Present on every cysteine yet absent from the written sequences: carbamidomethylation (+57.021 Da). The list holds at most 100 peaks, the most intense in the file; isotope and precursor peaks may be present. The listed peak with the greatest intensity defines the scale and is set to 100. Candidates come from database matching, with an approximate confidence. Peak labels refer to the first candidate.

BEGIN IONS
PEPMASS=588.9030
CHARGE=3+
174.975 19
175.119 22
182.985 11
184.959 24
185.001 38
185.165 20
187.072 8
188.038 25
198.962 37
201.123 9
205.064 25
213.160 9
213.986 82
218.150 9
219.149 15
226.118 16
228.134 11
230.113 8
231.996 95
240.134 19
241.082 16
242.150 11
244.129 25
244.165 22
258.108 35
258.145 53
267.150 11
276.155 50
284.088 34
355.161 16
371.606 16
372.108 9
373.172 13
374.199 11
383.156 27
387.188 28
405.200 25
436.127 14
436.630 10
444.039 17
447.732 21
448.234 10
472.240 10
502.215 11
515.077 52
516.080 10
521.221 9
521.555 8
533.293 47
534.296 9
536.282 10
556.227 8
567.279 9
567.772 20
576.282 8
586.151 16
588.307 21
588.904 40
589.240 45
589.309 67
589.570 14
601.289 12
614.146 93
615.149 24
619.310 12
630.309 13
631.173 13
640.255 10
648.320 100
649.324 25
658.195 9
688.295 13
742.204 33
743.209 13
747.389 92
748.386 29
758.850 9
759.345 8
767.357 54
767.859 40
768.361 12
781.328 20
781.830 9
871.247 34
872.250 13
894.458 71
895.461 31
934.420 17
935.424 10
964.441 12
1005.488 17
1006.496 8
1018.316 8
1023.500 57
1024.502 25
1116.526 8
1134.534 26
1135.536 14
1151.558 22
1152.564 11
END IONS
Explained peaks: 205.064: b2, 228.134: internal VQ, 230.113: internal QE-CO, 244.129: internal DK, 258.108: internal QE, 258.145: y2-H2O, 267.150: y4(2+), 276.155: y2, 355.161: internal DKE-H2O, 373.172: internal DKE, 374.199: y6(2+), 387.188: y3-H2O, 405.200: y3, 444.039: b4, 447.732: y7(2+), 448.234: y7(2+) iso1, 472.240: internal VDKE, 502.215: internal DKEE, 515.077: b5, 516.080: b5 iso1, 533.293: y4, 534.296: y4 iso1, 567.279: y9-H2O(2+), 567.772: y9-NH3(2+), 576.282: y9(2+), 586.151: a6, 588.904: precursor(3+), 589.240: precursor(3+) iso1, 589.570: precursor(3+) iso2, 614.146: b6, 615.149: b6 iso1, 630.309: y5-H2O, 648.320: y5, 649.324: y5 iso1, 742.204: b7, 743.209: b7 iso1, 747.389: y6, 748.386: y6 iso1, 871.247: b8, 872.250: b8 iso1, 894.458: y7, 895.461: y7 iso1, 1005.488: y8-H2O, 1006.496: y8-H2O iso1, 1018.316: b9, 1023.500: y8, 1024.502: y8 iso1, 1134.534: y9-NH3, 1135.536: y9-NH3 iso1, 1151.558: y9, 1152.564: y9 iso1
Proposed peptides:
1. GM(+15.99)GEAVQEFVDKEEK with an iron(III) ion in place of three protons (+52.911 Da); the site is not settled (probable)
Protein match: Double-strand break repair protein MRE11 (MRE11, P49959)
Protein positions: 453-467
Precursor neutral mass: 1763.687 Da

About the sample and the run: organism=Homo sapiens. Conditions of this sample: material: purified recombinant MRN complex with ATM and DNA; strain: Expi293F (expression host); treatment: BS3 crosslinking with 80 bp dsDNA, ATP and ATM; extract: in-gel trypsin digest. Proteolytic enzyme: trypsin. The spectra were recorded on Orbitrap Exploris 480. Peaks come from MaxQuant's processed lists, in which most multiply charged fragments are given as 1+.